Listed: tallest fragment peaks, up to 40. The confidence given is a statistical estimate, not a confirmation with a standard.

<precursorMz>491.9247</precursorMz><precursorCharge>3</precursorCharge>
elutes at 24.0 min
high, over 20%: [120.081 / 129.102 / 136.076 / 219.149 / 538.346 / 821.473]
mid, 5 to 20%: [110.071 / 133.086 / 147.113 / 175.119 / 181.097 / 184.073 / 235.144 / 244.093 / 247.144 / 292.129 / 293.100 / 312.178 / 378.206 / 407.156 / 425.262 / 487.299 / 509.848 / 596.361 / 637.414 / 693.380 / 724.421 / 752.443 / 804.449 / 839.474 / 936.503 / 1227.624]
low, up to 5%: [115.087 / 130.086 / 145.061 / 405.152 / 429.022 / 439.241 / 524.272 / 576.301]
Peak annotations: 147.113 (y1); 596.361 (y5); 724.421 (y6); 821.473 (y7); 936.503 (y8); 1227.624 (y10); 247.144 (b2); 129.102 (y1-H2O); 130.086 (y1-NH3); 804.449 (y7-NH3); 524.272 (y9-NH3++); 219.149 (a2); 244.093 (int QD); 292.129 (int YQ); 407.156 (int YQD); 439.241 (int PQGR); 576.301 (int PQGRH); 110.071 (immonium H); 120.081 (immonium F); 136.076 (immonium Y)
Best candidate: FVYQDPQGRHVK
Conf.: 99%
PTMs: none; Monoisotopic mass: 1472.7524 Da; Mass error: -0.1 ppm; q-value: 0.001; Precursor neutral mass: 1472.752 Da; Order not shown by the fragments: F1-V2, Y3-Q4, G8-V11
Another precursor seems to contribute: GSSDVIIHR (2+, m/z 492.27): 145.061 (b2); 175.119 (y1); 312.178 (y2); 425.262 (y3); 538.346 (y4); 637.414 (y5); 752.443 (y6); 839.474 (y7)

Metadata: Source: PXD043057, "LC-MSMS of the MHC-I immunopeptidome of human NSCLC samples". The sample was sourced from Homo sapiens. Peptides analyzed as is, no protease digest. Instrument used: orbitrap.